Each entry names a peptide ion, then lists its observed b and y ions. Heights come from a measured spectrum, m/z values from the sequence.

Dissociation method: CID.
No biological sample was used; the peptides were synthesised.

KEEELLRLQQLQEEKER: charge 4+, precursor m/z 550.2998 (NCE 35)
175.12 2 y1+
216.63 1 y3++
281.15 2 y4++
304.16 3 y2+
380.55 1 b9+++
432.26 5 y3+
466.25 2 y7++
486.27 2 y11+++
506.30 1 b8++
516.23 1 b4+
523.96 2 y12+++
530.28 2 y8++
561.30 14 y4+
570.32 5 b9++
604.67 7 y14+++
634.35 8 b10++
647.68 30 y15+++
650.85 2 y10++
675.36 2 b16+++
690.90 100 b11++
728.90 2 y11++
754.93 3 b12++
785.44 2 y12++
818.40 7 y6+
819.45 7 b13++
841.98 3 y13++
883.97 1 b14++
906.50 4 y14++
931.48 1 y7+

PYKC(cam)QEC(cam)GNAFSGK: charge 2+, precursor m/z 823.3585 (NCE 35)
261.12 7 b2+
291.17 12 y3+
389.22 12 b3+
420.69 3 y8++
438.23 15 y4+
509.27 10 y5+
549.25 11 b4+
623.31 5 y6+
629.25 3 y11++
677.31 11 b5+
678.28 5 b11++
680.34 22 y7+
693.30 100 y12++
721.79 5 b12++
750.31 8 b13++
774.83 38 y13++
806.35 49 b6+
840.37 37 y8+
966.38 11 b7+
969.41 24 y9+
1023.40 4 b8+
1097.47 22 y10+
1137.45 12 b9+
1208.48 17 b10+
1257.50 79 y11+
1355.55 26 b11+
1385.59 13 y12+
1442.58 9 b12+
1499.60 2 b13+
1548.66 1 y13+

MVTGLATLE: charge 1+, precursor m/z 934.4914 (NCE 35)
433.23 2 y4+
502.27 7 b5+
573.31 20 b6+
603.33 6 y6+
674.35 30 b7+
704.38 19 y7+
787.44 100 b8+
803.45 4 y8+

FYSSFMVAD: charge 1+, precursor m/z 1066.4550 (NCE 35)
398.17 1 b3+
435.19 7 y4+
582.26 6 y5+
632.27 5 b5+
669.29 3 y6+
756.32 6 y7+
763.31 24 b6+
862.38 100 b7+
919.39 4 y8+
933.42 78 b8+

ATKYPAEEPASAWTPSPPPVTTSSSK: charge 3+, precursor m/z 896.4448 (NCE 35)
301.19 2 b3+
403.72 1 y8++
452.24 7 y9++
464.25 5 b4+
500.77 52 y10++
509.26 2 y5+
544.29 1 y11++
561.30 1 b5+
592.81 41 y12++
608.80 2 b12++
610.30 3 y6+
632.34 1 b6+
643.34 17 y13++
701.84 4 b13++
709.37 1 y7+
736.38 4 y14++
752.36 50 b14++
761.38 4 b7+
771.89 2 y15++
800.89 3 b15++
806.43 9 y8+
815.41 2 y16++
844.40 20 b16++
850.93 3 y17++
903.48 8 y9+
941.45 2 b18++
963.98 3 y19++
987.48 2 b9+
989.98 2 b19++
1000.53 35 y10+
1028.50 1 y20++
1039.52 3 b20++
1058.52 2 b10+
1087.56 11 y11+
1090.04 2 b21++
1112.54 11 y22++
1140.56 1 b22++
1145.55 2 b11+
1184.62 100 y12+
1194.07 6 y23++
1216.58 7 b12+
1258.12 1 y24++
1271.11 2 b25++
1285.66 13 y13+
1402.66 9 b13+
1471.74 3 y14+
1503.71 32 b14+
1687.80 4 b16+

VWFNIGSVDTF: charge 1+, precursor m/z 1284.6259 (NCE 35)
433.22 3 b3+
547.27 10 b4+
568.26 3 y5+
625.28 10 y6+
660.35 81 b5+
717.37 19 b6+
738.37 40 y7+
804.40 21 b7+
852.41 31 y8+
903.47 100 b8+
999.48 50 y9+
1018.50 61 b9+
1119.55 77 b10+
1185.56 3 y10+

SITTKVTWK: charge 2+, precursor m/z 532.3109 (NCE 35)
201.12 11 b2+
302.17 5 b3+
315.69 2 b6++
331.21 4 y5++
333.19 9 y2+
381.73 2 y6++
403.22 1 b4+
432.25 100 y7++
434.24 12 y3+
488.79 14 y8++
630.38 6 b6+
661.40 14 y5+
731.43 5 b7+
762.45 22 y6+
863.50 64 y7+
917.51 8 b8+

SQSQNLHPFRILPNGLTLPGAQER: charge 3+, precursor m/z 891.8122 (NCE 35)
385.71 1 y7++
398.19 1 b7++
432.22 1 y3+
436.24 1 y8++
492.78 1 y9++
503.26 2 y4+
545.23 1 b5+
560.28 3 y5+
578.31 3 y11++
598.30 15 b10++
626.84 14 y12++
654.84 17 b11++
657.33 39 y6+
658.32 19 b6+
683.38 5 y13++
711.39 79 b12++
739.92 2 y14++
759.91 6 b13++
770.42 14 y7+
795.37 29 b7+
816.93 10 b14++
817.97 12 y15++
845.44 7 b15++
871.46 37 y8+
901.99 4 b16++
940.03 100 y17++
952.51 10 b17++
984.55 3 y9+
1009.05 55 b18++
1039.50 3 b9+
1041.57 7 y10+
1057.58 4 b19++
1065.10 5 y19++
1086.09 1 b20++
1121.61 8 b21++
1155.61 3 y11+
1186.15 3 y21++
1195.60 2 b10+
1229.67 13 y22++
1250.16 6 b23++
1252.66 57 y12+
1308.68 2 b11+
1365.75 2 y13+
1421.76 14 b12+

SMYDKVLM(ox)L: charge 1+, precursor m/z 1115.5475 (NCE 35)
382.14 2 b3+
392.22 2 y3+
491.29 2 y4+
497.17 13 b4+
619.38 22 y5+
625.27 23 b5+
724.33 100 b6+
734.41 10 y6+
837.42 89 b7+
897.48 13 y7+
984.45 70 b8+